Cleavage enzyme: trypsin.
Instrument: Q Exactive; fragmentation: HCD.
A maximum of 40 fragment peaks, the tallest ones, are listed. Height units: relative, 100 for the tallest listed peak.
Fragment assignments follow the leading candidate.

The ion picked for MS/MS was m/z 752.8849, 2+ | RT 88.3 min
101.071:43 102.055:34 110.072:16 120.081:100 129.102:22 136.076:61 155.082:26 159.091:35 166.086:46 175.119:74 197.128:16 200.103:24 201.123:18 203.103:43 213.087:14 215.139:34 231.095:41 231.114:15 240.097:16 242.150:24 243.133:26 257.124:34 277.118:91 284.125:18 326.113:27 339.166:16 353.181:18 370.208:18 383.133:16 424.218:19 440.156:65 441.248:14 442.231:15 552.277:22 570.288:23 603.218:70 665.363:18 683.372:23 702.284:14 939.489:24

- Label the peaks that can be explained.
  y1 166.086, b2 243.133, b4 442.231, b5 570.288, b6 683.372, b8 939.489, y2-H2O 277.118, b4-H2O 424.218, b5-H2O 552.277, b6-H2O 665.363, a1 102.055, a2 215.139, internal-QQI 370.208, internal-LAQQ 441.248, imm Q 101.071, imm F 120.081

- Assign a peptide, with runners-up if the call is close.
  {"ELAQQIQQVATEF": "firm, 99%"}

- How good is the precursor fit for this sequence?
  The calculated m/z comes out at 752.8857, for an error of -1.1 ppm.

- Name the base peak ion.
  m/z: 120.081 | Ion: imm F | Description: the immonium ion of phenylalanine